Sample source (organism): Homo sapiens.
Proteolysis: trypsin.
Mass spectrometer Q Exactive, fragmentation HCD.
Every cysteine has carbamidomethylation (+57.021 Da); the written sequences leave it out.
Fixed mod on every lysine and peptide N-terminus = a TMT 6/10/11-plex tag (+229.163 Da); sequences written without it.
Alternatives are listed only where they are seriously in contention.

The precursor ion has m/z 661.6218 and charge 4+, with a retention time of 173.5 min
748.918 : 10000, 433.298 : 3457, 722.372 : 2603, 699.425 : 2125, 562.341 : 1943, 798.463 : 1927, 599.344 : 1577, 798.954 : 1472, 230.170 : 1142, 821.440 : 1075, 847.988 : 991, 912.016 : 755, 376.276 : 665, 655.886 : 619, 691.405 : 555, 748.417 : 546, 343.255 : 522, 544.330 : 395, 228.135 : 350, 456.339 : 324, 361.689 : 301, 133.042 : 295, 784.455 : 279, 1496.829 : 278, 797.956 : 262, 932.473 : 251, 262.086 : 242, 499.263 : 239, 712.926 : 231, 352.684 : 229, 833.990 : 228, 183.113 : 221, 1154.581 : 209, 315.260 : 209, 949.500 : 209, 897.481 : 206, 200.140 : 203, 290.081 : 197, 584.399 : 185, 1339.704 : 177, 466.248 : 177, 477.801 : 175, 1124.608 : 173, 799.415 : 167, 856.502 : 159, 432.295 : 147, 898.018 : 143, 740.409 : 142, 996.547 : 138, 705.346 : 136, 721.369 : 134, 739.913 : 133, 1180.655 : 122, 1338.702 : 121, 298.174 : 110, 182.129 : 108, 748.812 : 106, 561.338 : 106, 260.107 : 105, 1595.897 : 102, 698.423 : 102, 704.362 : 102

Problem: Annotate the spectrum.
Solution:
ion	m/z
imm C(cam)	133.042
internal VQ-CO	200.140
internal VQ	228.135
tag ion	230.170
internal VC	260.107
internal CE-CO	262.086
internal CE	290.081
a1+	315.260
b1+	343.255
y4-H2O++	352.684
y4++	361.689
y1+	376.276
y2+	433.298
b2+	456.339
y6-H2O++	466.248
b6++	477.801
internal QDVR	499.263
y3-H2O+	544.330
y3+	562.341
b3+	584.399
b8++	599.344
b9++	655.886
b10++	691.405
b4+	699.425
y4-H2O+	704.362
y4-NH3+	705.346
y4+	722.372
b11-H2O++	739.913
b11-NH3++	740.409
b11++	748.918
y5+	821.440
b13++	847.988
b14++	912.016
y6-NH3+	932.473
y6+	949.500
b8-NH3+	1180.655
b11+	1496.829
b12+	1595.897

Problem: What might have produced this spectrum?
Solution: {"LLQDVRQDLADVVQVCEGK": "99%"}

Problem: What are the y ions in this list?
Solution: y1, y2, y3, y4, y5 and y6.

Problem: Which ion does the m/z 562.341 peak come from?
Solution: The ion y3+ gives the peak at m/z 562.341; it corresponds to the last 3 residues (EGK), charge 1+.